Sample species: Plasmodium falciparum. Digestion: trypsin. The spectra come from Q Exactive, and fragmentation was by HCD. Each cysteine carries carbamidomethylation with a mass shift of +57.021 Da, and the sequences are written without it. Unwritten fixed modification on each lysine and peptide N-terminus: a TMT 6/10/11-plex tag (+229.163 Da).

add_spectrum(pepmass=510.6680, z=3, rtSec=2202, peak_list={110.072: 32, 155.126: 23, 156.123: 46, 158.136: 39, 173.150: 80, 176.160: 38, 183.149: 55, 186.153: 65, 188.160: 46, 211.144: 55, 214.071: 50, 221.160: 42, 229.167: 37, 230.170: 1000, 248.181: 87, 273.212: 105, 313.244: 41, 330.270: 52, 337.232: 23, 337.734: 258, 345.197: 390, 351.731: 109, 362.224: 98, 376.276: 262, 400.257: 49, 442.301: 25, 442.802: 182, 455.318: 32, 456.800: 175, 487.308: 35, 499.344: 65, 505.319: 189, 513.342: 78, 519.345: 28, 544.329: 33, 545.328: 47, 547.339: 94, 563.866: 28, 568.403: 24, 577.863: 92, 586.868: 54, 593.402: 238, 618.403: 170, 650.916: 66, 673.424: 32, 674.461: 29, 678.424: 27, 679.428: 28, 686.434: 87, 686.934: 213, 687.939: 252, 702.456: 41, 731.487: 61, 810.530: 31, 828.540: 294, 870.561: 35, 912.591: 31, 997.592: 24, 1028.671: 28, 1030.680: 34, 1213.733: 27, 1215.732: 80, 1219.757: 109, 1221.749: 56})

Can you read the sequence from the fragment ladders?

At charge 3+, a precursor m/z of 510.6680 gives a neutral mass of 1528.982 Da.

From a start of water plus a proton (19.018), the y ions read from the C-terminal end:
y1 376.276: +357.258 = K(+229.16)
y2 505.319: +129.043 = E
y3 618.403: +113.084 = L/I
y4 731.487: +113.084 = L/I
y5 828.540: +97.053 = P
Remaining mass between the last y ion and MH+: 701.45 = a gap that could be D + K(+229.16), after taking off the terminal +229.16

b series, read from the N-terminus, beginning at a proton (1.007):
b1 345.197: +344.190 = D with the terminal +229.16
b2 702.456: +357.259 = K(+229.16)
b4 912.591: +210.135 = a gap that could be L/I + P
Interval from the last b ion to the full peptide (MH+ less H2O): 599.39 = an open gap

The peptide assignment is DKPLLEK, for which the calculated mass is 1528.980 Da. The ladders do not distinguish L from I.

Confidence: 99%
Annotated peaks:
230.170,cleaved tag
345.197,b1
351.731,b2^2+
376.276,y1
400.257,b3^2+
456.800,b4^2+
487.308,y2-H2O
505.319,y2
513.342,b5^2+
568.403,int(KPL)
577.863,b6^2+
593.402,y6^2+
618.403,y3
674.461,a2
702.456,b2
731.487,y4
810.530,y5-H2O
828.540,y5
912.591,b4